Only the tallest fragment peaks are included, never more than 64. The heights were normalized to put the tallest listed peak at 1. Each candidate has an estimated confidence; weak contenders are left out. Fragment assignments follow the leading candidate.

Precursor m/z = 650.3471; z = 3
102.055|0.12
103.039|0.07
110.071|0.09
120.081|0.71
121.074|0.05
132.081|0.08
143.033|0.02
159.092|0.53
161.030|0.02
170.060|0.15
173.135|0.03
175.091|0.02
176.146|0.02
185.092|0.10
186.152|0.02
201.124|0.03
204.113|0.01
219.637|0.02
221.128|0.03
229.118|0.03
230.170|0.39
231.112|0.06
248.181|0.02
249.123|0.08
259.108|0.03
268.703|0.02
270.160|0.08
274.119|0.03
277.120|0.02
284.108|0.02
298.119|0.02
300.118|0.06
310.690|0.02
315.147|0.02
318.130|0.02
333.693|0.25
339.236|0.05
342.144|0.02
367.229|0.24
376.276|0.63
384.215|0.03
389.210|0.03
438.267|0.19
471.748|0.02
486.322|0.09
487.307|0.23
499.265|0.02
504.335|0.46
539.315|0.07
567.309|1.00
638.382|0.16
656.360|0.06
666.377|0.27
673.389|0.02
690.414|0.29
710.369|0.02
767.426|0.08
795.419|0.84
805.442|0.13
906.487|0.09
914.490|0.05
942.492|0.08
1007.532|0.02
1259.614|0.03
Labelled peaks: 376.276 (y1 +K(+229.16)), 504.335 (y2 +Q), 690.414 (y3 +W), 805.442 (y4 +D), 906.487 (y5 +T), 1007.532 (y6 +T), 367.229 (b1 +(+229.16)-H), 438.267 (b2 +A), 219.637 (b2++), 567.309 (b3 +E), 666.377 (b4 +V), 333.693 (b4++), 795.419 (b5 +E), 942.492 (b6 +F), 471.748 (b6++), 1259.614 (b9 +TTD), 486.322 (y2-H2O), 487.307 (y2-NH3), 673.389 (y3-NH3), 389.210 (b5-H2O++), 339.236 (a1), 539.315 (a3), 638.382 (a4), 767.426 (a5), 914.490 (a6), 201.124 (internal EV-CO), 221.128 (internal FT-CO), 229.118 (internal EV), 231.112 (internal FT-H2O), 249.123 (internal FT), 259.108 (internal EF-H2O), 277.120 (internal EF), 300.118 (internal TTD-H2O), 315.147 (internal WQ), 318.130 (internal TTD), 102.055 (imm E), 110.071 (imm H), 120.081 (imm F), 159.092 (imm W), 230.170 (intact tag)
Interpretation: (+229.16)-HAEVEFTTDWQK(+229.16) [0.90]
Mods: a TMT 6/10/11-plex tag on the N-terminus and a TMT 6/10/11-plex tag on K12
Calculated mass: 1948.0096 Da
Matched intensity: 89%
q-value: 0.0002
Protein's organism: Homo sapiens
Order not shown by the fragments: none

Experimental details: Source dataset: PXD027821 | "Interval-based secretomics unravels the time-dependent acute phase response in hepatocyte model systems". The sample under study is from Homo sapiens. Recorded for this sample: material: secretome (cell culture supernatant). Digestion protease: trypsin. Measurements were performed with Q Exactive as the instrument.